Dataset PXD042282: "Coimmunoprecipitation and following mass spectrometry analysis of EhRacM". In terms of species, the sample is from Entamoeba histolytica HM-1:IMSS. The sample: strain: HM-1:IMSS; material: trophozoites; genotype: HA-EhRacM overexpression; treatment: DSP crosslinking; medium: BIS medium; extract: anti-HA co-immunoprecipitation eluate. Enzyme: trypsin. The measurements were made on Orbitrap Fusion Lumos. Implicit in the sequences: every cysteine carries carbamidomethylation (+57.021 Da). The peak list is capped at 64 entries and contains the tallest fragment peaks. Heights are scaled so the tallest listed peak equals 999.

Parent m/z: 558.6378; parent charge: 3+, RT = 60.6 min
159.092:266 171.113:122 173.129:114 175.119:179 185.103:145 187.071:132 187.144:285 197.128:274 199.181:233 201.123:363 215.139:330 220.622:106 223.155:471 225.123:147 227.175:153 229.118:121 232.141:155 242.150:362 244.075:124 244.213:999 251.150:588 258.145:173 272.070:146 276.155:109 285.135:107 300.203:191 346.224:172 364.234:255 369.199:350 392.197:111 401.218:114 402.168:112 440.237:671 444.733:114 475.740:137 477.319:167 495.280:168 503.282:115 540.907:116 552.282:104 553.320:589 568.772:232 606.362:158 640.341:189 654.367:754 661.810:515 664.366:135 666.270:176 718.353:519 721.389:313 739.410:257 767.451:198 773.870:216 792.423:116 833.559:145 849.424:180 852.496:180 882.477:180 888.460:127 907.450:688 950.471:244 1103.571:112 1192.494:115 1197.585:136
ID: HLILEDADLTLAHGR (0.99)
Modified residues: none | Elemental formula: C73H120N22O23 | Explained intensity: 54% | Bonds covered: 13 of 14 | Protein match: Non-transporter ABC protein, putative (EHI_175440, C4M3B1) | Position in protein: 216-230 | Taxon: Entamoeba histolytica | Observed mass: 1672.892 Da
Assignments: 175.119 y1; 185.103 y3++; 187.071 DA internal; 187.144 LT-CO internal; 197.128 LT-H2O internal; 199.181 LI-CO internal; 201.123 DL-CO internal; 215.139 LT internal; 220.622 y4++; 223.155 a2; 227.175 LI internal; 229.118 DL internal; 232.141 y2; 251.150 b2; 346.224 b3-H2O; 364.234 b3; 369.199 y3; 440.237 y4; 477.319 b4; 553.320 y5; 606.362 b5; 654.367 y6; 721.389 b6; 767.451 y7; 792.423 b7; 882.477 y8; 907.450 b8; 1103.571 b10-H2O; 1197.585 y11